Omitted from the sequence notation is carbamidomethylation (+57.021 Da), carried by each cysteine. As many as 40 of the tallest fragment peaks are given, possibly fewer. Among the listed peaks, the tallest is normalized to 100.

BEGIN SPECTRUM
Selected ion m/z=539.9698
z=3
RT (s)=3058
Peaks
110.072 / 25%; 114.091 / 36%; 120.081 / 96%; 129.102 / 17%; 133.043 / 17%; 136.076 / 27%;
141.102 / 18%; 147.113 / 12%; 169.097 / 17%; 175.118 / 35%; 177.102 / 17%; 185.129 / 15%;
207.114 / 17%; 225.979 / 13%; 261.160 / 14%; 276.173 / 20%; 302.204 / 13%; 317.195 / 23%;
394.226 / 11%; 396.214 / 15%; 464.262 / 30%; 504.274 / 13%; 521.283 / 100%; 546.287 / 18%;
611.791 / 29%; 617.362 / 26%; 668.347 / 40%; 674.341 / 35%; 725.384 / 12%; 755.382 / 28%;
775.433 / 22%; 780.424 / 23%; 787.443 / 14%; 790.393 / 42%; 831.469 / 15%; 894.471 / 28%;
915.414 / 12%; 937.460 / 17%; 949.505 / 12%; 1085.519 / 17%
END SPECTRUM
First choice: LDKYPTLLQELER, probability 0.90
Theoretical neutral mass: 1616.8774 Da | Error: +6.3 ppm | Bonds covered: 4 of 12 | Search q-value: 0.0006 | Measured neutral mass: 1616.888 Da
Matched peaks: imm. Y = 136.076, y1 = 175.118, y6 2+ = 394.226, b8-NH3 2+ = 464.262, y4 = 546.287, y5 = 674.341, y6 = 787.443, b7 = 831.469
Looks chimeric with: APILHGLCSFGFAAR (3+, m/z 539.62): b2 = 169.097, y3 = 317.195, y5 = 521.283, y7 = 755.382, y8 = 915.414, y10 = 1085.519

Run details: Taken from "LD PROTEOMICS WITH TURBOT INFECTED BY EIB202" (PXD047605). Organism(s): Scophthalmus maximus. Conditions of this sample: material: liver lipid droplets; time: 48 hours post-injection; treatment: PBS injection (control). Digestion of the proteins employed trypsin. Fragmentation: HCD; instrument: Q Exactive HF.